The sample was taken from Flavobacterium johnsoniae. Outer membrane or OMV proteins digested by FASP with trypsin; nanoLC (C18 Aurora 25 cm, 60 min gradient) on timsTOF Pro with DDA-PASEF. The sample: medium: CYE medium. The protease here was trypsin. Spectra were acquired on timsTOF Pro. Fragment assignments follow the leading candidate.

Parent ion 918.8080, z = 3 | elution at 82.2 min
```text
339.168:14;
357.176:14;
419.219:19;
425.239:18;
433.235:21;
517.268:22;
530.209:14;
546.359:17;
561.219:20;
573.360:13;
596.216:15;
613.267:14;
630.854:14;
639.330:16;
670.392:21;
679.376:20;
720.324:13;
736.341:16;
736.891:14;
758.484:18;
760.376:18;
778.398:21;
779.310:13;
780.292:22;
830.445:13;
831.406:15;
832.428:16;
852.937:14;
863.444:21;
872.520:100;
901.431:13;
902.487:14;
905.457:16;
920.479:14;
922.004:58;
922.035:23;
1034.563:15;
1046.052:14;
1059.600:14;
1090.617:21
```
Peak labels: 433.235: y4, 758.484: y7 +VLI, 872.520: y9 +GG, 1090.617: y11 +AF, 778.398: b7, 920.479: b9 +AA, 630.854: y13-H2O^2, 679.376: y14-H2O^2, 736.891: y15-H2O^2, 760.376: b7-H2O, 357.176: internal PTSA
Leading candidate: TISEAYLAALAC[Carbamidomethyl]DPTSAFGGVLIANTK (low)